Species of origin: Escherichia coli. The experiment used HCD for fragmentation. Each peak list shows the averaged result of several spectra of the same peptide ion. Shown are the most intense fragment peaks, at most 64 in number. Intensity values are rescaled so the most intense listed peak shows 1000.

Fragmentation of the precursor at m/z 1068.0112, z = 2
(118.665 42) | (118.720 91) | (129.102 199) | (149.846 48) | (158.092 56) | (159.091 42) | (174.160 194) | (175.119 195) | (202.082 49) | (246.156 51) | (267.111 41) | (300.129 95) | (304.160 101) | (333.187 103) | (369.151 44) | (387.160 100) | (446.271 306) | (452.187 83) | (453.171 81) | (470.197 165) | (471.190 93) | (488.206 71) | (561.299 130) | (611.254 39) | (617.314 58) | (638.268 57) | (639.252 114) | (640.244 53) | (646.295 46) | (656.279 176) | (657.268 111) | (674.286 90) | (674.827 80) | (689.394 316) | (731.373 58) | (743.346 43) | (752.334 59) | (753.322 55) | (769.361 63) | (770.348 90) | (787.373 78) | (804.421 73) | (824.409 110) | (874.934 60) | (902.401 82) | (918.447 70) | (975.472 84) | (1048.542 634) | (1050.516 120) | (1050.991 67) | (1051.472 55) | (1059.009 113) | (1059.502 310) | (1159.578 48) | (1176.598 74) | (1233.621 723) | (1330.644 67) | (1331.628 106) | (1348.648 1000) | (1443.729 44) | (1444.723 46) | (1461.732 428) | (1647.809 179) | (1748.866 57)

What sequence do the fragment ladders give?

The neutral mass of the precursor (m/z 1068.0112, 2+) is 2134.008 Da.

Reading the y ions from the C-terminus, with water plus a proton (19.018) as the start:
y1 175.119: +156.101 = R
y2 246.156: +71.037 = A
y3 333.187: +87.031 = S
y4 446.271: +113.084 = L/I
y5 561.299: +115.028 = D
y6 689.394: +128.095 = K
y7 804.421: +115.027 = D
y9 1048.542: +244.121 = a gap consistent with F + P, or L/I + M
y10 1176.598: +128.056 = Q
y11 1233.621: +57.023 = G
y12 1348.648: +115.027 = perhaps D
y13 1461.732: +113.084 = L/I
y14 1647.809: +186.077 = W
y15 1748.866: +101.057 = T
What is left from the last y ion to MH+: 386.15 = a stretch of undetermined residues

b fragments, read from the N-terminus, starting with one proton (1.007):
b ion 300.129: +299.122 = a stretch of undetermined residues
b ion 387.160: +87.031 = S
b ion 488.206: +101.046 = T
b ion 674.286: +186.080 = W
b ion 787.373: +113.087 = L/I
b ion 902.401: +115.028 = perhaps D

So far the sequence reads <299.122>STWL<115.028>GQ<244.121>DKDLSAR, with masses in place of the unread parts. L stands for leucine or isoleucine, which have the same mass.

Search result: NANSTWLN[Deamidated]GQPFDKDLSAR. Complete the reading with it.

Gap 299.122 -> NAN (299.123)
Gap 115.028 -> N[Deamidated] (115.027)
Gap 244.121 -> PF (244.121)
The peptide's calculated mass is 2134.008 Da.

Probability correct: 99%
Fragment ions:
mz,ion
1348.65,y12
1233.62,y11
1048.54,y9
1461.73,y13
689.39,y6
1059.50,precursor-NH3²⁺
446.27,y4
175.12,y1
1647.81,y14
656.28,b6-H2O
470.20,b5-H2O
561.30,y5
1059.01,precursor-H2O²⁺
657.27,b6-NH3
824.41,y14²⁺
1331.63,y12-H2O iso1
333.19,y3
387.16,b4
300.13,b3
770.35,b7-NH3
674.29,b6
975.47,y17²⁺
902.40,b8
674.83,y12²⁺
787.37,b7
1176.60,y10
804.42,y7
488.21,b5
918.45,y16²⁺
1330.64,y12-H2O
769.36,b7-H2O
874.93,y15²⁺
731.37,y13²⁺
617.31,y11²⁺
1748.87,y15
158.09,a2
246.16,y2
202.08,internal-NS
1159.58,y10-NH3
646.30,a6
1444.72,y13-H2O iso1
369.15,b4-H2O
1443.73,y13-H2O
159.09,immonium W